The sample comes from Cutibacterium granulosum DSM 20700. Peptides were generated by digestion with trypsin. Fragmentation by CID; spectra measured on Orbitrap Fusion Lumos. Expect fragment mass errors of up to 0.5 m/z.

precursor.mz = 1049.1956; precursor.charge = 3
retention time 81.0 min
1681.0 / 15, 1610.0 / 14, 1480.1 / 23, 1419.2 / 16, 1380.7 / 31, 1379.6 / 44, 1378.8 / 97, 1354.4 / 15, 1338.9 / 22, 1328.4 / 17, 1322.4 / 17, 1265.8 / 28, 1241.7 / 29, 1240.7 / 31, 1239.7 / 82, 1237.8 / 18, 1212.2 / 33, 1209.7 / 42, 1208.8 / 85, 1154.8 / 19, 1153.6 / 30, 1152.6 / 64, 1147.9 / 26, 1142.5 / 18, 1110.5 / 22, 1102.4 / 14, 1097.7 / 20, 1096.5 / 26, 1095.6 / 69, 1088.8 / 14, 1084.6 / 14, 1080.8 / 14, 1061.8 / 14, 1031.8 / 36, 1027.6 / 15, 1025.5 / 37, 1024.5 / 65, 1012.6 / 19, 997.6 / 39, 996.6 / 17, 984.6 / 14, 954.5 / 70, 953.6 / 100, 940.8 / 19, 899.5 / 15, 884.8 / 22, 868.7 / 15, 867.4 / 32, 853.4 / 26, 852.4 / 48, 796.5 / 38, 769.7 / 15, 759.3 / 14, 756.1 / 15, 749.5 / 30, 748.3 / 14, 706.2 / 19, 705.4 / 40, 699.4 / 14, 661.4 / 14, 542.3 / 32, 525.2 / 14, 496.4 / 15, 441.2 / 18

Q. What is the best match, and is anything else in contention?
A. VSPAGIEAAAEVLGITEAQVSGAATFYTMYK (near certain)

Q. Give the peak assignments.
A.
  441.2 y3
  525.2 y4-NH3 or b6
  542.3 y4
  705.4 y5
  706.2 y5 isotope
  769.7 y14(2+)
  796.5 b9
  852.4 y6
  853.4 y6 isotope
  867.4 b10
  884.8 y16(2+)
  953.6 y7
  954.5 y7 isotope
  996.6 b11
  997.6 b21(2+)
  1024.5 y8
  1025.5 y8 isotope
  1061.8 b23(2+)
  1095.6 y9 or b12
  1147.9 b25(2+)
  1152.6 y10
  1153.6 y10 isotope
  1208.8 b13
  1209.7 b13 isotope
  1212.2 b26-H2O(2+)
  1237.8 y24-H2O(2+) or a14
  1239.7 y11
  1240.7 y11 isotope
  1265.8 b14
  1378.8 b15
  1379.6 b15 isotope